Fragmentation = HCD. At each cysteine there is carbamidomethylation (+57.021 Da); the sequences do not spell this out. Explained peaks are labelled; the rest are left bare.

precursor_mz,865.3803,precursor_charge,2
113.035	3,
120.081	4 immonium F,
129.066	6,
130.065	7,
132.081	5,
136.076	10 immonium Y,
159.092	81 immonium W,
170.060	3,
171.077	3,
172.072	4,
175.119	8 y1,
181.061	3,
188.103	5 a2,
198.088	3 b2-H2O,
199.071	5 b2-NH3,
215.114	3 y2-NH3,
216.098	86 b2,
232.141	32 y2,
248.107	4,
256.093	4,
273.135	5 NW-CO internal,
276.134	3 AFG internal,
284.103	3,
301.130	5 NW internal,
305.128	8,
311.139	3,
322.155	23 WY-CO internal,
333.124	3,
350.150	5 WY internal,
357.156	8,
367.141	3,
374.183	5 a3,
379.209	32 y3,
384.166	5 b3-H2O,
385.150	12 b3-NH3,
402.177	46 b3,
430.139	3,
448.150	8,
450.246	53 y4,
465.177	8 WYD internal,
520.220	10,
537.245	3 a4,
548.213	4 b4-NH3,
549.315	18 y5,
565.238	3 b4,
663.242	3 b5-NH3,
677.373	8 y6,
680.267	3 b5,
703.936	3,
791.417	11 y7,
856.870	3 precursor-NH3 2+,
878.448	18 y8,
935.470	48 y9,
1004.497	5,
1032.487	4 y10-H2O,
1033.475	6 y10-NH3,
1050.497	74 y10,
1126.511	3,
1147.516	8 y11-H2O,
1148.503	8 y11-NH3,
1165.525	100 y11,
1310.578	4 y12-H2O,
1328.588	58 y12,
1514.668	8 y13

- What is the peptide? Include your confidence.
  TNWYDN(+0.98)GSNQVAFGR, 99%